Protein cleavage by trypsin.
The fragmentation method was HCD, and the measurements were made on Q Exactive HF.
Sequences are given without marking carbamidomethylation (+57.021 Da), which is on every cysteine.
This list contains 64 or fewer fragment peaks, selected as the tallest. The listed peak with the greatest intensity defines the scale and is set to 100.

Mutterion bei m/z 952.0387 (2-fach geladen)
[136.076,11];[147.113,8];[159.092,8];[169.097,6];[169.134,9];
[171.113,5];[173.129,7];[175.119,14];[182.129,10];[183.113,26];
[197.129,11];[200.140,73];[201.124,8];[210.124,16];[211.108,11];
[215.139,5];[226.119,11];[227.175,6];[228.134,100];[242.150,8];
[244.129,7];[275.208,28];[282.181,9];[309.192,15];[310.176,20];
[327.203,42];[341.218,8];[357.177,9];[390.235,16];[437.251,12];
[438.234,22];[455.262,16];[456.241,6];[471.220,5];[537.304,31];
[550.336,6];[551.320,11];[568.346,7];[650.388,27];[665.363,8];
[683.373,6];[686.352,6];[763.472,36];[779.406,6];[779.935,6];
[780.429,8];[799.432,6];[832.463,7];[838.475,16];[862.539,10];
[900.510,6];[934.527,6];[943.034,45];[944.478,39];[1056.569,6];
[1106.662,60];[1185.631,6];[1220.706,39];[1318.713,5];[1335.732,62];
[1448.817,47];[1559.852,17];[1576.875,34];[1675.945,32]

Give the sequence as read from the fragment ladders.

Taking the precursor at m/z 952.0387 with its charge of 2+, we get a neutral mass of 1902.063 Da.

y series read C-terminus first; origin at water plus a proton (19.018):
y1 147.113: +128.095 = K
y2 275.208: +128.095 = K
y3 390.235: +115.027 = D
y4 537.304: +147.069 = F
y5 650.388: +113.084 = L/I
y6 763.472: +113.084 = L/I
y7 862.539: +99.067 = V
y9 1106.662: +244.123 = possibly F + P, or L/I + M (order not shown)
y10 1220.706: +114.044 = N
y11 1335.732: +115.026 = D
y12 1448.817: +113.085 = L/I
y13 1576.875: +128.058 = Q
y14 1675.945: +99.070 = V
Difference between MH+ and the last y ion: 227.13 = possibly A + R, or L/I + N, or Q + V (order not shown)

b series from the N-terminal end, starting value H+ (1.007):
b2 228.134: +227.127 = possibly A + R, or L/I + N, or Q + V (order not shown)
b3 327.203: +99.069 = V
b4 455.262: +128.059 = Q
b5 568.346: +113.084 = L/I
b6 683.373: +115.027 = D

That gives (227.127 Da)VQLDN(244.123 Da)VLLFDKK; these steps do not settle the rest. L is written for L/I.

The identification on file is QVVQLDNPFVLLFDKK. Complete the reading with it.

- QV: calculated 227.127, observed 227.127
- PF: calculated 244.121, observed 244.123
Calculated mass 1902.061 Da; observed 1902.063 Da.

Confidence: 99%
Matched peaks:
147.113: y1
275.208: y2
390.235: y3
537.304: y4
650.388: y5
763.472: y6
862.539: y7
1106.662: y9
1220.706: y10
1335.732: y11
1448.817: y12
1576.875: y13
1675.945: y14
838.475: y14^2
228.134: b2
327.203: b3
455.262: b4
568.346: b5
683.373: b6
1318.713: y11-NH3
1559.852: y13-NH3
779.935: y13-H2O^2
780.429: y13-NH3^2
210.124: b2-H2O
211.108: b2-NH3
309.192: b3-H2O
310.176: b3-NH3
437.251: b4-H2O
438.234: b4-NH3
550.336: b5-H2O
551.320: b5-NH3
665.363: b6-H2O
779.406: b7-H2O
200.140: a2
943.034: precursor-H2O^2
227.175: internal LL
242.150: internal QL
244.129: internal DK
341.218: internal VQL
357.177: internal QLD
471.220: internal QLDN